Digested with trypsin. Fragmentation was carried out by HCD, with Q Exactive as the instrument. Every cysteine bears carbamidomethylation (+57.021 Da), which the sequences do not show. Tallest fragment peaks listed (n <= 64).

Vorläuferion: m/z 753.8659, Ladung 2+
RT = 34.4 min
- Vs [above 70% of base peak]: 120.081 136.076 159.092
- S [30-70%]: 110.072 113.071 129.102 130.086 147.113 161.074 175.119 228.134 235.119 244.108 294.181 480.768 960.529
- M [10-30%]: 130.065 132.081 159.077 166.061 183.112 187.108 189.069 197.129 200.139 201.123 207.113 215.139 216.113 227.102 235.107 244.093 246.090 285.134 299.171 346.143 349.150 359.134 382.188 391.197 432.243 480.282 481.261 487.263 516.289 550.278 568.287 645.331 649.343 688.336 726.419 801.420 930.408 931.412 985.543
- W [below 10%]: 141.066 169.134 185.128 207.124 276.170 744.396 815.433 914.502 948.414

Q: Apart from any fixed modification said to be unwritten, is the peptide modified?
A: Negative.

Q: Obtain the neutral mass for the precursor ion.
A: It comes to 1505.717 Da, via (m/z − 1.00728) × 2.

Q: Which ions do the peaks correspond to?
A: 147.113 y1, 294.181 y2, 480.282 y4, 726.419 y6, 432.243 y7²⁺, 960.529 y8, 480.768 y8²⁺, 189.069 b2, 246.090 b3, 129.102 y1-H2O, 130.086 y1-NH3, 276.170 y2-H2O, 161.074 a2, 359.134 internal GWD, 382.188 internal PHF, 568.287 internal PHFVS, 110.072 imm H, 120.081 imm F, 159.092 imm W

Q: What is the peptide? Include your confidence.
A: {"GMGWDPHFVSVFK": "99%"}

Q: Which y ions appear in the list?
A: y1, y2, y4, y6, y7 and y8.

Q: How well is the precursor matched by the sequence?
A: Error +3.1 ppm vs. calculated m/z 753.8636.

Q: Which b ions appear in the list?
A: b2 and b3.

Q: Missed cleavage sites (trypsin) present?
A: Missed sites: 0.